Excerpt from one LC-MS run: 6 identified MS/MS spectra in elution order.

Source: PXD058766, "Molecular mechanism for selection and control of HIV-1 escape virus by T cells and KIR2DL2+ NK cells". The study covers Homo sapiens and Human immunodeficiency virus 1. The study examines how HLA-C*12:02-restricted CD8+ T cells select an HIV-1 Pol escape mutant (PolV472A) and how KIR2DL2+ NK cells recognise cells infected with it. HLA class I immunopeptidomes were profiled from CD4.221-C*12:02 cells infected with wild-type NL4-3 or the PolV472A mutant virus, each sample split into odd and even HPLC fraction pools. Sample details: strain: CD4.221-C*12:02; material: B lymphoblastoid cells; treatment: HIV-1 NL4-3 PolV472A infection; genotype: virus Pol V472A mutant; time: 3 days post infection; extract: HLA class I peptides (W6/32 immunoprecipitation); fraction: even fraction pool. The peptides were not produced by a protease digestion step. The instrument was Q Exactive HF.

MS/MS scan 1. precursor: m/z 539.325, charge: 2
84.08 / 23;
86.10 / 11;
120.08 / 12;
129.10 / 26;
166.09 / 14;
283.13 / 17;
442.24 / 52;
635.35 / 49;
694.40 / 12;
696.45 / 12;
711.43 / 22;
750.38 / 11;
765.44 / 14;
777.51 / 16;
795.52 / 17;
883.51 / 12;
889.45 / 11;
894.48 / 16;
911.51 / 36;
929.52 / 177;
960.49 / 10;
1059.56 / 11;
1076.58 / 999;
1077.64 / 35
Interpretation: NIRLAKVTY
Probability: 90%
Interpreted peaks:
y2	283.13
b6	696.45
b7	795.52
b7-H2O	777.51
precursor	1077.64
immonium K-NH3	84.08
immonium L/I	86.10
Further peaks fit a co-eluting peptide: VARDLRAEF, 2+, precursor 538.80. Ions: y1 166.09, b4 442.24, y5 635.35, b6 711.43, y6 750.38, b8 911.51

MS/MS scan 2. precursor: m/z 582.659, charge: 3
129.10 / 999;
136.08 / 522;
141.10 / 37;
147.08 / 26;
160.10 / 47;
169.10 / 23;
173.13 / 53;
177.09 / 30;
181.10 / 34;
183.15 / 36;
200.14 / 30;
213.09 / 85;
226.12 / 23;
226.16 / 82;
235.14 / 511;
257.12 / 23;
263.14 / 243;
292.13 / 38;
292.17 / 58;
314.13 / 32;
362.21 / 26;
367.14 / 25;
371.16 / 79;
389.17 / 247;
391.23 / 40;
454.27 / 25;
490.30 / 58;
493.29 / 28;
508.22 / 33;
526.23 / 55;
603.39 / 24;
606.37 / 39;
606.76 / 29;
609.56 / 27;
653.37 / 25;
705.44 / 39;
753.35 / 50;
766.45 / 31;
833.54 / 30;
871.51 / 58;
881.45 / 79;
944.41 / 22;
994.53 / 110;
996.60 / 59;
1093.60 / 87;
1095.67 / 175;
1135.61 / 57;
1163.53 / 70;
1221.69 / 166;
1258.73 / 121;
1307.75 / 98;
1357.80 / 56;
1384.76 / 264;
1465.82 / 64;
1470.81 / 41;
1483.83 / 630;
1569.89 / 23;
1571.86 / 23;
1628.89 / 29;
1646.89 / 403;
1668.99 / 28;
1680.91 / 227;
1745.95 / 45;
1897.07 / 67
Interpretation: VYVYKVLKQVHPDTG
Probability: 99%
Interpreted peaks:
y2	177.09
y4	389.17
y5	526.23
y7	753.35
y8	881.45
y9	994.53
y10	1093.60
y11	1221.69
y12	1384.76
y13	1483.83
y14	1646.89
b2	263.14
b3	362.21
b5	653.37
b11	1357.80
b13	1569.89
y4-H2O	371.16
y5-H2O	508.22
y13-H2O	1465.82
y14-H2O	1628.89
a2	235.14
precursor	1745.95
internal-PD	213.09
internal-YK	292.17
internal-PDT	314.13
internal-VYK	391.23
internal-VYKV	490.30
internal-KQVH	493.29
immonium Y	136.08

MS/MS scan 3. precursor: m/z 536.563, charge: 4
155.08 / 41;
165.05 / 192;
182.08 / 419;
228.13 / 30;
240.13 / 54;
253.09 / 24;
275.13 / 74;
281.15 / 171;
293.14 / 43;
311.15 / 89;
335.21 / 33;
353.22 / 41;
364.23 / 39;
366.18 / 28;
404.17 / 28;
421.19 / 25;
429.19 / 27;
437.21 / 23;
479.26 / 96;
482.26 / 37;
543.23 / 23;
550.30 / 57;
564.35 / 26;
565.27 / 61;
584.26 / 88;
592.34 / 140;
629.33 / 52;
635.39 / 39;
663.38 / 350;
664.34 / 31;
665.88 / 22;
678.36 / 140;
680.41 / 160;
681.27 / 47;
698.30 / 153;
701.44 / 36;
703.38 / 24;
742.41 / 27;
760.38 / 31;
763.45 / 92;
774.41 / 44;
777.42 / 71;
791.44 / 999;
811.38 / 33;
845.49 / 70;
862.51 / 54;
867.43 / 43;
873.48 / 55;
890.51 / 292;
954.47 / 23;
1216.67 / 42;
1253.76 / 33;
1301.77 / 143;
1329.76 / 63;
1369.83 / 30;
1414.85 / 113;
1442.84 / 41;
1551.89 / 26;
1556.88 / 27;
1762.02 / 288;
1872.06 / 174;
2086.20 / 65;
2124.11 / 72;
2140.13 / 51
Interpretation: GPVQPLFKFKKIEEVVER
Probability: 90%
Interpreted peaks:
y6	760.38
y12	1551.89
y14	1762.02
y17	2086.20
b2	155.08
b5	479.26
b6	592.34
y15-H2O	1872.06
a6	564.35

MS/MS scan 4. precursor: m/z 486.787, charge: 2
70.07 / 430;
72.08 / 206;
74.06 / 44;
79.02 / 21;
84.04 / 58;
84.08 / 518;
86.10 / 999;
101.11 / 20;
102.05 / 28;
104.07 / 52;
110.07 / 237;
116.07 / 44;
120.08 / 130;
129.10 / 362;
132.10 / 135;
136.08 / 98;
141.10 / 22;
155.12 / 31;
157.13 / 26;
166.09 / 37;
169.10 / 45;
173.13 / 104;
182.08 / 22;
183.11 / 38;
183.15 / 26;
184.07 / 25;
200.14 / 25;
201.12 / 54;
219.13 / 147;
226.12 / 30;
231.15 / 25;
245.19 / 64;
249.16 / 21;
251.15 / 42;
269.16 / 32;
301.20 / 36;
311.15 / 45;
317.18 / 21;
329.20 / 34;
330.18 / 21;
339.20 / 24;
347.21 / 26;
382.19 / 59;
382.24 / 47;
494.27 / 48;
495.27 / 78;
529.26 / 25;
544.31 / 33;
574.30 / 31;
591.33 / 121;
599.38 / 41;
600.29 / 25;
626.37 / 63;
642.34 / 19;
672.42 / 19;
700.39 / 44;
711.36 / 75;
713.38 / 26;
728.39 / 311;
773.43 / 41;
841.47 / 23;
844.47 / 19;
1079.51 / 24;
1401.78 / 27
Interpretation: KAFPFHII
Probability: 99%
Interpreted peaks:
y1	132.10
y2	245.19
y3	382.24
y5	626.37
y6	773.43
y7	844.47
b2	200.14
b3	347.21
b5	591.33
b6	728.39
b7	841.47
b2-NH3	183.11
b3-H2O	329.20
b3-NH3	330.18
b5-NH3	574.30
b6-NH3	711.36
a1	101.11
a6	700.39
internal-HI	251.15
internal-PFH	382.19
internal-PFHI	495.27
internal-FPFH	529.26
immonium P	70.07
immonium K-NH3	84.08
immonium L/I	86.10
immonium H	110.07
immonium F	120.08

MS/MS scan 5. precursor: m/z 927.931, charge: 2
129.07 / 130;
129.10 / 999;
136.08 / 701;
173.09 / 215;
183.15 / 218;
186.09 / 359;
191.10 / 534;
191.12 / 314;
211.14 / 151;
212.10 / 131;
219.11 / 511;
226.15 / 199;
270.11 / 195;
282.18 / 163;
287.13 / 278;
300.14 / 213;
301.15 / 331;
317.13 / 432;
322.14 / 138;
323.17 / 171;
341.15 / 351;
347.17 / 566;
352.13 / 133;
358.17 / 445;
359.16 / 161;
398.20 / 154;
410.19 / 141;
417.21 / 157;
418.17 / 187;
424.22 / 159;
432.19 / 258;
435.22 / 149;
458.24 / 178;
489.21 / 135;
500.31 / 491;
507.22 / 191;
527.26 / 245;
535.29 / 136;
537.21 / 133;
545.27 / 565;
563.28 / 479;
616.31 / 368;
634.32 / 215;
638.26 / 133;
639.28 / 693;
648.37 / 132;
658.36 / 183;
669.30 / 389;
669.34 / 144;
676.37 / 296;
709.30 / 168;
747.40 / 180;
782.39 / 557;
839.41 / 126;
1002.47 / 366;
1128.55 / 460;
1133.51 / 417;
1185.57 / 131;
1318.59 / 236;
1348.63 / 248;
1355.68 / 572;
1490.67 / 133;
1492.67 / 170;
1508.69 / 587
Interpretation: FAQPPGATNMIGYMGQTA
Probability: 90%
Interpreted peaks:
y2	191.10
y5	507.22
y15	1508.69
b2	219.11
b3	347.17
b7	669.34
b11	1128.55
b12	1185.57
b13	1348.63
y2-H2O	173.09
y3-H2O	301.15
y4-H2O	358.17
y4-NH3	359.16
y5-H2O	489.21
y7-H2O	709.30
y15-H2O	1490.67
a2	191.12
internal-ATN	287.13
internal-MGQ	317.13
internal-QPP	323.17
internal-GYM	352.13
internal-ATNM	418.17
internal-PPGAT	424.22
immonium Y	136.08

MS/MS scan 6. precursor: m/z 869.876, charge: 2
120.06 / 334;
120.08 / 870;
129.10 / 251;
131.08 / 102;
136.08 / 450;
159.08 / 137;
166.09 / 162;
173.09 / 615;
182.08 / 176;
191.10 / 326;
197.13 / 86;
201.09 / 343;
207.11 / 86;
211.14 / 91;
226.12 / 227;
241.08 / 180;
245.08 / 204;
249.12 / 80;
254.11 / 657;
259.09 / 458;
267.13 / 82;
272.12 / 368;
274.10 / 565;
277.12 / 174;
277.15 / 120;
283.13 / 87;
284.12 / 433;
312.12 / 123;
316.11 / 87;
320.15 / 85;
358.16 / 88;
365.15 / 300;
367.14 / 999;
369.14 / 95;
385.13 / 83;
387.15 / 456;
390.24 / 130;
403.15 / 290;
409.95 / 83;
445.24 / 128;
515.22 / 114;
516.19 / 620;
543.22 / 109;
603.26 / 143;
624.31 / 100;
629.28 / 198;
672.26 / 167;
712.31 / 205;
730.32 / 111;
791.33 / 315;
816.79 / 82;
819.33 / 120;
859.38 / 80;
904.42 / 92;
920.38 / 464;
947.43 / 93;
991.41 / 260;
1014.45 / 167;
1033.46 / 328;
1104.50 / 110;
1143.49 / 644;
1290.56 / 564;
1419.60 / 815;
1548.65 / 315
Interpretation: [+42.0106]-ASADELTFHEFEEAT
Probability: 99%
Interpreted peaks:
y1	120.06
y2	191.10
y3	320.15
b2	201.09
b3	272.12
b4	387.15
b5	516.19
b6	629.28
b7	730.32
b9	1014.45
b10	1143.49
b11	1290.56
b12	1419.60
b13	1548.65
y8-H2O	991.41
b3-H2O	254.11
b4-H2O	369.14
b7-H2O	712.31
b8-H2O	859.38
a2	173.09
internal-SA-CO	131.08
internal-SA	159.08
internal-EE-H2O	241.08
internal-DE	245.08
internal-TF	249.12
internal-EE	259.09
internal-SAD	274.10
internal-EF	277.12
internal-ADE	316.11
internal-DEL	358.16
internal-SADE	403.15
internal-TFHE	515.22
internal-HEFE	543.22
immonium F	120.08